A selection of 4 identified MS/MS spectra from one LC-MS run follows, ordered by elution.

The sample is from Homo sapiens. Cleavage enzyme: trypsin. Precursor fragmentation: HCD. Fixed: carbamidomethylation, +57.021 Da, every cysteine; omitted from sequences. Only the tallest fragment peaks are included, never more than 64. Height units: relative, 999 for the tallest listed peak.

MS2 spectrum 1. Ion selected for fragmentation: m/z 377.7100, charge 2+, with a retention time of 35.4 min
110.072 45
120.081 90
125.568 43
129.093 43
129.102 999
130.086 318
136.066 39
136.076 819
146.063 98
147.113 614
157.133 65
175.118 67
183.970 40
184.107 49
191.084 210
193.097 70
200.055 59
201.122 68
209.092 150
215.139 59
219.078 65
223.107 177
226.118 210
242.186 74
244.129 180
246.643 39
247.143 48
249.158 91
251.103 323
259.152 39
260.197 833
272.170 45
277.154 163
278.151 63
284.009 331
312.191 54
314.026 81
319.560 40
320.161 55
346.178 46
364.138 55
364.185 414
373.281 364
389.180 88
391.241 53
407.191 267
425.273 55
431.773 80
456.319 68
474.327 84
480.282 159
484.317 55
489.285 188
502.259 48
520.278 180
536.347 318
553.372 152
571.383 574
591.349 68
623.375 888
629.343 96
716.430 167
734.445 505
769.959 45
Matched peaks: 129.102 [y1-H2O], 130.086 [y1-NH3], 136.076 [imm(Y)], 147.113 [y1], 191.084 [a2], 219.078 [b2], 242.186 [y2-H2O], 260.197 [y2], 312.191 [y5++], 346.178 [internal SYI-H2O], 364.185 [internal SYI], 373.281 [y3], 536.347 [y4], 623.375 [y5]
Sequences that fit:
  MSYILK - 90%
Molecular formula: C35H59N7O9S | Monoisotopic mass: 753.4095 Da | Error: -5.4 ppm | Protein's organism: Homo sapiens | Stretches of unproven order: none

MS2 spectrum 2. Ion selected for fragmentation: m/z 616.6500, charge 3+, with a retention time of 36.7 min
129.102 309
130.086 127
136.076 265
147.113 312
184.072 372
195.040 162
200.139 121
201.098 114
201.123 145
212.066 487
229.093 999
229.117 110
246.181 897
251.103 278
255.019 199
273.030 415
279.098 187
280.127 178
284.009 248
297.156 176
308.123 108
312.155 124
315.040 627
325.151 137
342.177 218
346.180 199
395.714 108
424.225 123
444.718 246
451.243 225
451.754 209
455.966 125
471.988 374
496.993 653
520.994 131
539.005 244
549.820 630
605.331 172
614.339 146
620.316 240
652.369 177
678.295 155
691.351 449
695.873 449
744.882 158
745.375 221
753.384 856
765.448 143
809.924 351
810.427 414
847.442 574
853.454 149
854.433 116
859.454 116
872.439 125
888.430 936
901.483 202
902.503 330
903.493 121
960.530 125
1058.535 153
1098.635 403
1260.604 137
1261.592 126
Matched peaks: 129.102 [y1-H2O], 130.086 [y1-NH3], 136.076 [imm(Y)], 147.113 [y1], 201.098 [a2], 201.123 [internal ID-CO], 212.066 [b2-NH3], 229.093 [b2], 229.117 [internal ID], 246.181 [y2], 251.103 [internal DY-CO], 279.098 [internal DY], 325.151 [b3-NH3], 342.177 [b3], 451.754 [y7++], 549.820 [y9++], 605.331 [y10-H2O++], 614.339 [y10++], 652.369 [y5], 695.873 [y11++], 744.882 [y12-NH3++], 753.384 [y12++], 765.448 [y6], 809.924 [y13++], 810.427 [y13++ iso1], 902.503 [y7], 1098.635 [y9]
Sequences that fit:
  NNIDYEPVHLYKDVK with an M+1 precursor - 90%
Molecular formula: C84H127N21O26 | Monoisotopic mass: 1845.9261 Da | Protein's organism: Homo sapiens | Stretches of unproven order: P7-V8, Y11-D13

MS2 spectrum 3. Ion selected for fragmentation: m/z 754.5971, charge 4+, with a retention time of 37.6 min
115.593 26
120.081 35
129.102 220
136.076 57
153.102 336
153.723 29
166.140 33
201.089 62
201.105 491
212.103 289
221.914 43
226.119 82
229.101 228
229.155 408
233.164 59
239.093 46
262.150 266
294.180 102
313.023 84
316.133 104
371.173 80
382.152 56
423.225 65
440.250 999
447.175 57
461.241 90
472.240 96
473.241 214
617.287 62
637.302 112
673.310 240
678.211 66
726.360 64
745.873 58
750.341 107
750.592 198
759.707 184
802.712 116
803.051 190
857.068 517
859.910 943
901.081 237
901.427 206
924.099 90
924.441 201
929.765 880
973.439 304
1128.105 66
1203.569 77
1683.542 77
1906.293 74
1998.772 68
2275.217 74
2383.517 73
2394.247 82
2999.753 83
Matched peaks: 136.076 [imm(Y)], 201.105 [a2], 229.101 [b2], 262.150 [y2], 316.133 [b3], 447.175 [b4], 617.287 [y5], 673.310 [y12++], 750.341 [parent-NH3++++], 750.592 [parent-NH3++++ iso1], 759.707 [y21+++], 802.712 [y22+++], 803.051 [y22+++ iso1], 857.068 [y23+++], 859.910 [y15++], 929.765 [y25+++], 973.439 [y26+++], 1203.569 [y22++]
Sequences that fit:
  PMSMYETGSGQKPYLPMGEASRPEESR - 90%
Molecular formula: C127H199N35O44S3 | Monoisotopic mass: 3014.3572 Da | Error: +0.7 ppm | Protein's organism: Homo sapiens | Stretches of unproven order: T7-K12, P13-L15, P16-R22, P23-E25, S26-R27

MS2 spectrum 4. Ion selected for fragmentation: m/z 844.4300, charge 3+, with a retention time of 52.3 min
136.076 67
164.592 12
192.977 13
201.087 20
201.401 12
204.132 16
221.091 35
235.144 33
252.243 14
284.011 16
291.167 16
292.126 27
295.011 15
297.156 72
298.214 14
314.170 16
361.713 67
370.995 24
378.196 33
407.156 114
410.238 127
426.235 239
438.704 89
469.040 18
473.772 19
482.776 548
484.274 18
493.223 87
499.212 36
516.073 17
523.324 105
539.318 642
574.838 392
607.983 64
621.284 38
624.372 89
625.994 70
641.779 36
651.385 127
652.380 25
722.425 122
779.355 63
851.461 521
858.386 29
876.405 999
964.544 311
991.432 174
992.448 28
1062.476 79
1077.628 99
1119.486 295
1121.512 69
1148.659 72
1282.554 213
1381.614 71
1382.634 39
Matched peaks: 136.076 [imm(Y)], 204.132 [y2], 291.167 [y3], 292.126 [internal YGA], 298.214 [internal LLA], 314.170 [internal AEL], 378.196 [y4], 407.156 [internal YGAD], 438.704 [y9++], 493.223 [y5], 499.212 [internal PGTQD], 621.284 [y6], 641.779 [y13++], 779.355 [y8], 858.386 [y9-H2O], 876.405 [y9], 991.432 [y10], 1062.476 [y11], 1119.486 [y12], 1282.554 [y13], 1381.614 [y14]
Sequences that fit:
  (ac)-AGQILQAELLAVYGADPGTQDSSGK - 90%
Molecular formula: C109H175N29O40 | Monoisotopic mass: 2530.2551 Da | Error: +5.2 ppm | Protein's organism: Homo sapiens | Stretches of unproven order: A1-A11, G18-T19, G24-K25